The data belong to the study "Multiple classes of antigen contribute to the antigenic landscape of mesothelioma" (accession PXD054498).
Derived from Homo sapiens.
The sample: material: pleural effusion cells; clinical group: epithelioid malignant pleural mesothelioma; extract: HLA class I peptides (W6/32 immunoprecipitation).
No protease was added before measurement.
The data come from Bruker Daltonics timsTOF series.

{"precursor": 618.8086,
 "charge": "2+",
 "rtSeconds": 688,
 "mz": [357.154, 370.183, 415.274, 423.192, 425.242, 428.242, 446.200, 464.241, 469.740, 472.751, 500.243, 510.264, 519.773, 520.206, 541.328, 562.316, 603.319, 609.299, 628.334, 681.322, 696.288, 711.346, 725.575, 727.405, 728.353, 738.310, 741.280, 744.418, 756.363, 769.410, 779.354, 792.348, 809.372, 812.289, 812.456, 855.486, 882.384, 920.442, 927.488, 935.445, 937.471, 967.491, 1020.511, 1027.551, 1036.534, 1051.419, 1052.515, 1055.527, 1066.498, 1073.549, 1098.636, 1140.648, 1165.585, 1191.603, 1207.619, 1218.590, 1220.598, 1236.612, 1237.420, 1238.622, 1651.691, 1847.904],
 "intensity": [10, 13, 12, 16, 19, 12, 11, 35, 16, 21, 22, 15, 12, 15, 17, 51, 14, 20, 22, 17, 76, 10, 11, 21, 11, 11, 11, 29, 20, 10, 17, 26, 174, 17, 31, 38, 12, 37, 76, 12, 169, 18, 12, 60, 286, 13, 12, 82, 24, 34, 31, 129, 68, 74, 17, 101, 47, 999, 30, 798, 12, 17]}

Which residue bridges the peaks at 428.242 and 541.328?
Taking the difference yields 113.086, in agreement with leucine or isoleucine (L/I), residue mass 113.084.

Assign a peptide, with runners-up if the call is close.
AEVKLRDDQY - 99%

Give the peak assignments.
1236.61: precursor; 1036.53: y8; 809.37: y6; 937.47: y7; 1055.53: b9; 927.49: b8; 696.29: y5; 1165.59: y9; 1027.55: a9; 920.44: y7-NH3; 464.24: b8 2+; 812.46: b7; 792.35: y6-NH3; 500.24: int LRDD; 541.33: b5; 510.26: y8-NH3 2+; 428.24: b4; 519.77: b9-NH3 2+

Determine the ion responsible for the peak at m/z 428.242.
It is b4 at m/z 428.242: the first 4 residues (AEVK), charge 1+.